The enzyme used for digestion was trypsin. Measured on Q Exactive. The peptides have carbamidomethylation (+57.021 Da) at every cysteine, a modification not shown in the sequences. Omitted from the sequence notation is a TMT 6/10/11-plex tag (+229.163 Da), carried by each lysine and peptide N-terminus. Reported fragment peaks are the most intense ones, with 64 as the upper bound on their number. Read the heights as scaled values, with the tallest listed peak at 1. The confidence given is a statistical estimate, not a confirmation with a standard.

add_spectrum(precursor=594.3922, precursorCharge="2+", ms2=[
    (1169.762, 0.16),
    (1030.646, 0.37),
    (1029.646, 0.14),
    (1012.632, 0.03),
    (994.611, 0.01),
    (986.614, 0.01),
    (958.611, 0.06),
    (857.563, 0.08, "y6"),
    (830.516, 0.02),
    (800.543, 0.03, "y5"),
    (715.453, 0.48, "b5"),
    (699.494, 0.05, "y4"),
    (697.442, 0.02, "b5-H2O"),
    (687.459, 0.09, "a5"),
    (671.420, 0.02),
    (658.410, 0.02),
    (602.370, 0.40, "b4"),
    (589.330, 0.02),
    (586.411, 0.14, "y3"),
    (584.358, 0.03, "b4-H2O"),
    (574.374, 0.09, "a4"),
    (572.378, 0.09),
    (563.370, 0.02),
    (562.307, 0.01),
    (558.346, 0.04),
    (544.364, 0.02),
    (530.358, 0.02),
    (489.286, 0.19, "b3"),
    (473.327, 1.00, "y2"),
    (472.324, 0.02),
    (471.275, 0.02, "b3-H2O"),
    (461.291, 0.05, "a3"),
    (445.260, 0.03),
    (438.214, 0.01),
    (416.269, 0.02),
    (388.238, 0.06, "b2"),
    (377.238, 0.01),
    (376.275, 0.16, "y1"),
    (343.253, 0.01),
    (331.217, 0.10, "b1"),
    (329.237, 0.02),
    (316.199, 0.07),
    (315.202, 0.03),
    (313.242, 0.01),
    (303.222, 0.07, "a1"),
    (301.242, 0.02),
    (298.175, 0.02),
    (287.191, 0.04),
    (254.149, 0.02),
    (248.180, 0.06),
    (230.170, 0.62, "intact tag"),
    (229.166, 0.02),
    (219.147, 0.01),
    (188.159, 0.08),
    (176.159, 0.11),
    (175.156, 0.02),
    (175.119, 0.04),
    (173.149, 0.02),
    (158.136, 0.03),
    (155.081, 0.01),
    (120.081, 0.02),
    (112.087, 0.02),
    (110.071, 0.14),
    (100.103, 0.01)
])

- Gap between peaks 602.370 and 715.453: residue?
  A difference of 113.083 is observed; it matches leucine or isoleucine (L/I), residue mass 113.084.

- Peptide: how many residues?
  7 residues in total.

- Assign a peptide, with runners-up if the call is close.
  TGTLLPK (high, 99%)

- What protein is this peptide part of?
  15-oxoprostaglandin 13-reductase (NEMVEDRAFT_v1g82630, A7RIK0), residues 261 to 267.

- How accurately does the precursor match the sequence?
  Theoretical m/z = 594.3918, thus error = +0.6 ppm.